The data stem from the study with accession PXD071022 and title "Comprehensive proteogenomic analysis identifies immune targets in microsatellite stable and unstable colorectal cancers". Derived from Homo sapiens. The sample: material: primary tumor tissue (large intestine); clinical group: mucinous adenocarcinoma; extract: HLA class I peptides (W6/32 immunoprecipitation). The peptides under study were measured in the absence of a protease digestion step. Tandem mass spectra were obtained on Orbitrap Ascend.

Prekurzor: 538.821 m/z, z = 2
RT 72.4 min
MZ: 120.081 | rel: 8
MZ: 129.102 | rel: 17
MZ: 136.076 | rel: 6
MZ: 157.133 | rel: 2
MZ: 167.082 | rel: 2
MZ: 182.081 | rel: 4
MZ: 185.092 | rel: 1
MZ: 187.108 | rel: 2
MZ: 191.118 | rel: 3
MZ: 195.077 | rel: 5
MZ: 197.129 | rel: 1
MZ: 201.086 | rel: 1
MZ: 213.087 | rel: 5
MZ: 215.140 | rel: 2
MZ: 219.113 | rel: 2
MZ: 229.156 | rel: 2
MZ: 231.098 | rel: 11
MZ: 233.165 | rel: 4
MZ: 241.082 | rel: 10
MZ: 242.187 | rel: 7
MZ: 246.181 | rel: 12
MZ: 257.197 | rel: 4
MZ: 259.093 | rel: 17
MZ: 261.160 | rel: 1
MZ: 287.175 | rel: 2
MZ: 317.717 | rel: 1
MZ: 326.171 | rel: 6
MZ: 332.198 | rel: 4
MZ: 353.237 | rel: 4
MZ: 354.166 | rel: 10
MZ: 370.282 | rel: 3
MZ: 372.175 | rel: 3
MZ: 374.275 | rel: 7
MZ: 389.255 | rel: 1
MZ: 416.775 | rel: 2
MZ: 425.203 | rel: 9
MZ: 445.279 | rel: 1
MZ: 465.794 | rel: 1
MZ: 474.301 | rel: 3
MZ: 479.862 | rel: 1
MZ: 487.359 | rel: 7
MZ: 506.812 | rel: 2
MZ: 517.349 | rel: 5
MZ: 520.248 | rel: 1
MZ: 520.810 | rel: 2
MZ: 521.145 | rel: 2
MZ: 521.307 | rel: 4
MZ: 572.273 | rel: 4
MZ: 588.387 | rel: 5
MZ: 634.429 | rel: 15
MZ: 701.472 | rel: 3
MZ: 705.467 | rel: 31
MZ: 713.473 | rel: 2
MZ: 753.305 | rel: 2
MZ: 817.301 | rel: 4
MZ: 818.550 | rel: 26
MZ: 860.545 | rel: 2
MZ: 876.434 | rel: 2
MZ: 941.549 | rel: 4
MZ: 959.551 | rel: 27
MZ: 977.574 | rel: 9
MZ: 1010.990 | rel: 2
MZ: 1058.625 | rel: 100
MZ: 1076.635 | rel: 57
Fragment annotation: 246.18: y2 | 374.28: y3 | 487.36: y4 | 634.43: y5 | 317.72: y5++ | 705.47: y6 | 353.24: y6++ | 818.55: y7 | 474.30: y8++ | 259.09: b2 | 372.18: b3 | 959.55: b8 | 229.16: y2-NH3 | 241.08: b2-H2O | 354.17: b3-H2O | 425.20: b4-H2O | 572.27: b5-H2O | 941.55: b8-H2O | 231.10: a2 | 1076.64: precursor | 191.12: int(AF-CO) | 219.11: int(AF) | 233.17: int(FL-CO) | 242.19: int(LK) | 257.20: int(KK) | 261.16: int(FL) | 332.20: int(IAF) | 370.28: int(LKK) | 389.26: int(FLK) | 445.28: int(IAFL) | 517.35: int(FLKK) | 120.08: F immonium
Top candidate: EEIAFLKKV (confidence 99%)
Modifications: none
Chemical formula: C51H85N11O14
Calculated monoisotopic mass: 1075.6277 Da
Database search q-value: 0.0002
Organism: Homo sapiens
Observed mass: 1075.627 Da
Order not shown by the fragments: none